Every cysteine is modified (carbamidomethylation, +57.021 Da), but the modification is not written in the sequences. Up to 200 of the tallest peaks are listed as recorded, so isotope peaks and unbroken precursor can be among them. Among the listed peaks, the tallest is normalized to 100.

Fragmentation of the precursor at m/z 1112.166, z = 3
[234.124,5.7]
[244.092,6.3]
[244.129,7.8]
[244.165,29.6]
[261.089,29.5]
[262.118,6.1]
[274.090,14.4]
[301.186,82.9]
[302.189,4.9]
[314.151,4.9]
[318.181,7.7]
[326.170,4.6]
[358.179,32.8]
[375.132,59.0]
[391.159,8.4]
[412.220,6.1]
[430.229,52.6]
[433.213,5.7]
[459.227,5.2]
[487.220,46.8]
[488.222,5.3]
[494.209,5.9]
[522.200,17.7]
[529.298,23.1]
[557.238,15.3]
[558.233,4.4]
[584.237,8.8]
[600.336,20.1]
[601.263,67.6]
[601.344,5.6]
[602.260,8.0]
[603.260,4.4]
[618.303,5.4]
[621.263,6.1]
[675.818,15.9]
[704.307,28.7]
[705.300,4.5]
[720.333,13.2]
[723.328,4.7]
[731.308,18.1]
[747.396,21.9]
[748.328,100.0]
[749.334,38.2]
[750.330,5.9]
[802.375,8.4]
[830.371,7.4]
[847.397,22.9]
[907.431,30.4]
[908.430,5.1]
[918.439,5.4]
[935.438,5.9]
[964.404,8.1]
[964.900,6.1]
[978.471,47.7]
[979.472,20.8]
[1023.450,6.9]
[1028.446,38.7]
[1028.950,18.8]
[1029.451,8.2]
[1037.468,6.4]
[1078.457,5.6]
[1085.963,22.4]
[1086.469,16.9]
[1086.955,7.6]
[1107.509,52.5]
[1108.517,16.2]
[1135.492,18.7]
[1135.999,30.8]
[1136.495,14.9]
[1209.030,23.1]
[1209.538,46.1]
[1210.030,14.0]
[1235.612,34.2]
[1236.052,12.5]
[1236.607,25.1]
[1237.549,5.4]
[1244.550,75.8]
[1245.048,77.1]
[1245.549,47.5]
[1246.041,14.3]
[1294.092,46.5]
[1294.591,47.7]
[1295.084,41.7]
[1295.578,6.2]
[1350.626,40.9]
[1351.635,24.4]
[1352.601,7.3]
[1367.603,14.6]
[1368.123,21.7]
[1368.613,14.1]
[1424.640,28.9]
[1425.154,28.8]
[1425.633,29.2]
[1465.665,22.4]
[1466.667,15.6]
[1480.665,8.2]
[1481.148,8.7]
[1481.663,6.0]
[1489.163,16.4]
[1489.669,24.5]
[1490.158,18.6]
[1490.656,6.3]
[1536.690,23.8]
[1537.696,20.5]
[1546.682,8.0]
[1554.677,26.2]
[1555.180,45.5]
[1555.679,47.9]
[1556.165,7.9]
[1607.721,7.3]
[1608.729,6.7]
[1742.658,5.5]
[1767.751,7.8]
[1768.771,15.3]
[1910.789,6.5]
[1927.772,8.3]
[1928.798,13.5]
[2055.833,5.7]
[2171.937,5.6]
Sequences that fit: {"[Delta:H(2)C(2)]-TVMENFVAFVDKCCAADDKEACFAVEGPK": "moderate, 65%"}
Measured neutral mass: 3333.476 Da
Peak assignments: 234.124 = internal NF-CO; 244.092 = internal EN; 244.129 = internal DK; 244.165 = y2; 261.089 = internal ME; 262.118 = internal NF; 301.186 = y3; 302.189 = y3+i; 318.181 = internal FVA; 358.179 = b3; 375.132 = internal MEN; 391.159 = internal ENF; 412.220 = y4-H2O; 430.229 = y4; 459.227 = a4; 487.220 = b4; 488.222 = b4+i; 522.200 = internal MENF; 529.298 = y5; 584.237 = b5-NH3; 600.336 = y6; 601.263 = b5; 601.344 = y6+i; 602.260 = b5+i; 603.260 = b5+2i; 618.303 = y11²⁺; 675.818 = y12²⁺; 720.333 = a6; 731.308 = b6-NH3; 747.396 = y7; 748.328 = b6; 749.334 = b6+i; 830.371 = b7-NH3; 847.397 = b7; 907.431 = y8; 908.430 = y8+i; 918.439 = b8; 964.404 = y17²⁺; 964.900 = y17²⁺+i; 978.471 = y9; 979.472 = y9+i; 1028.446 = y18²⁺; 1028.950 = y18²⁺+i; 1029.451 = y18²⁺+2i; 1085.963 = y19²⁺; 1086.469 = y19²⁺+i; 1107.509 = y10; 1108.517 = y10+i; 1135.492 = y20²⁺; 1135.999 = y20²⁺+i; 1136.495 = y20²⁺+2i; 1209.030 = y21²⁺; 1209.538 = y21²⁺+i; 1210.030 = y21²⁺+2i; 1235.612 = y11; 1236.052 = y22-NH3²⁺; 1236.607 = y11+i; 1244.550 = y22²⁺; 1245.048 = y22²⁺+i; 1245.549 = y22²⁺+2i; 1246.041 = y22²⁺+3i; 1294.092 = y23²⁺; 1294.591 = y23²⁺+i; 1295.084 = y23²⁺+2i; 1295.578 = y23²⁺+3i; 1350.626 = y12; 1351.635 = y12+i; 1367.603 = y24²⁺; 1424.640 = y25²⁺; 1465.665 = y13; 1466.667 = y13+i; 1480.665 = y26-NH3²⁺; 1489.163 = y26²⁺; 1489.669 = y26²⁺+i; 1490.158 = y26²⁺+2i; 1490.656 = y26²⁺+3i; 1536.690 = y14; 1537.696 = y14+i; 1554.677 = y27²⁺; 1555.180 = y27²⁺+i; 1555.679 = y27²⁺+2i; 1607.721 = y15; 1608.729 = y15+i; 1767.751 = y16; 1910.789 = y17-NH3; 1927.772 = y17

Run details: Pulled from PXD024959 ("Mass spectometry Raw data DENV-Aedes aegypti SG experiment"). The study's record names Aedes aegypti and Dengue virus. DENV2 virions grown in C6/36 cells, sucrose-gradient purified, incubated 1 h at 30 °C with or without salivary gland extract, re-purified, heat inactivated, precipitated, trypsin digested; LC-MS/MS on Orbitrap; Mascot/Scaffold search. Digestion enzyme: trypsin.